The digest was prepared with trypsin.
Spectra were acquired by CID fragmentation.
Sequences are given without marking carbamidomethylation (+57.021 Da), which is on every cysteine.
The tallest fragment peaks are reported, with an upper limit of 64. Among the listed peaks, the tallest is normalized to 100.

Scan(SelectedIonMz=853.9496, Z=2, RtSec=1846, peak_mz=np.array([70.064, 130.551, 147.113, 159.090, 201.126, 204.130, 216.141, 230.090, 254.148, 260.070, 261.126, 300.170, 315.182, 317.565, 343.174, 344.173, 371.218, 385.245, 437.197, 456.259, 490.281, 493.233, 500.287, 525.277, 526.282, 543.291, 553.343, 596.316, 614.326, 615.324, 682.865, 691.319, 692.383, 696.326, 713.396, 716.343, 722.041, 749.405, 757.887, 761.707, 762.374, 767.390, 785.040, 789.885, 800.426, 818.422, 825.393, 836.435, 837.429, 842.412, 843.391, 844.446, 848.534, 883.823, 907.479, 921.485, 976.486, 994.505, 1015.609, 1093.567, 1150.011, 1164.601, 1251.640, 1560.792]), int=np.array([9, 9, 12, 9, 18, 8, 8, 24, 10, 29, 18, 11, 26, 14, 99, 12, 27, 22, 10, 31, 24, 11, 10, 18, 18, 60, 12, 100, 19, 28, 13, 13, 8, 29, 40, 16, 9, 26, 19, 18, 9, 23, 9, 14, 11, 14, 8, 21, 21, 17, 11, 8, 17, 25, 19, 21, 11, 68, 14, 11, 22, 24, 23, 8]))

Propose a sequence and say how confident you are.
1. [+43.0058]-WLLSAVSASGTTETLK [high, 90%]

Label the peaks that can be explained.
147.113 y1 | 490.281 y4 | 692.383 y6 | 749.405 y7 | 836.435 y8 | 907.479 y9 | 994.505 y10 | 1093.567 y11 | 1164.601 y12 | 1251.640 y13 | 682.865 y14++ | 230.090 b1 | 343.174 b2 | 456.259 b3 | 543.291 b4 | 614.326 b5 | 713.396 b6 | 800.426 b7 | 1560.792 b15 | 818.422 y8-H2O | 976.486 y10-H2O | 525.277 b4-H2O | 596.316 b5-H2O | 315.182 a2 | 385.245 int(LLSA) | 159.090 imm W

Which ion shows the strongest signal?
It is b5-H2O at m/z 596.316: the first 5 residues (WLLSA), charge 1+ after loss of water.

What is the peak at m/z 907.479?
Peak at m/z 907.479, assigned y9: the last 9 residues (ASGTTETLK), charge 1+.

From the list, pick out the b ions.
b1, b2, b3, b4, b5, b6, b7 and b15.